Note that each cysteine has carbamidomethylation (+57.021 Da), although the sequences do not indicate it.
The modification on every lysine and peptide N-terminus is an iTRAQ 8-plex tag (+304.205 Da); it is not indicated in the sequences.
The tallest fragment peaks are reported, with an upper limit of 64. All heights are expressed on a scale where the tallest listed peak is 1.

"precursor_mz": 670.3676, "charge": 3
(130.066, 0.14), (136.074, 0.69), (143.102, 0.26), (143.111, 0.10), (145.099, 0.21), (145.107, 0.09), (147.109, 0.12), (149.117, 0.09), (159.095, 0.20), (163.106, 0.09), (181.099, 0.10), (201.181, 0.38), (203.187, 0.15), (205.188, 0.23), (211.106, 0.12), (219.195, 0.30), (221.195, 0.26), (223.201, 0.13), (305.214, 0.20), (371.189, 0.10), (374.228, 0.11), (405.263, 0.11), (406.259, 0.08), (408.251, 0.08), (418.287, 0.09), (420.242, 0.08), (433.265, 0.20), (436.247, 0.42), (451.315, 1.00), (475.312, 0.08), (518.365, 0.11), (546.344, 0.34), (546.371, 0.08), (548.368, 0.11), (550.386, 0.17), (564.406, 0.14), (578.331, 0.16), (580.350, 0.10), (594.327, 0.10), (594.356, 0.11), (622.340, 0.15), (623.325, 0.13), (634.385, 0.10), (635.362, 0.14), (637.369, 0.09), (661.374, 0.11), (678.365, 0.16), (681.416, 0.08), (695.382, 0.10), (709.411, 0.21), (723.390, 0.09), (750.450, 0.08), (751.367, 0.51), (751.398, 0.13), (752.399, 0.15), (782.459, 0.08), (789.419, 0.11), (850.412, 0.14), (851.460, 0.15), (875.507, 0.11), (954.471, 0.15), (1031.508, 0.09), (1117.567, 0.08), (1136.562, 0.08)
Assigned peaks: y1 451.315 | y2 564.406 | b1 433.265 | b2 546.344 | b3 709.411 | b6 1117.567 | y4-NH3²⁺ 374.228 | y5-NH3 875.507 | a2 518.365 | a3 681.416 | imm. Y 136.074
Candidate peptides:
#1 QLYMNYQEALK (99%)
Formula: C77[13C]14H145N21[15N]2O25S
Theoretical neutral mass: 2008.0913 Da
Matched intensity: 28%
Bonds covered: 6 of 10
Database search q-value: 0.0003
Protein: Ras association (RalGDS/AF-6) and pleckstrin homology domains 1 (RAPH1, A0ABI8A5V3)
Residues: 535-545
Protein's organism: Felis catus
Measured neutral mass: 2008.081 Da

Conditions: Species of origin: Felis catus. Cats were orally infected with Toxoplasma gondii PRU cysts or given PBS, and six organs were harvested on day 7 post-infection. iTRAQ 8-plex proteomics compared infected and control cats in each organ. Conditions of this sample: time: 7 days post-infection. Digest: trypsin. Mass spectrometer: TripleTOF 5600.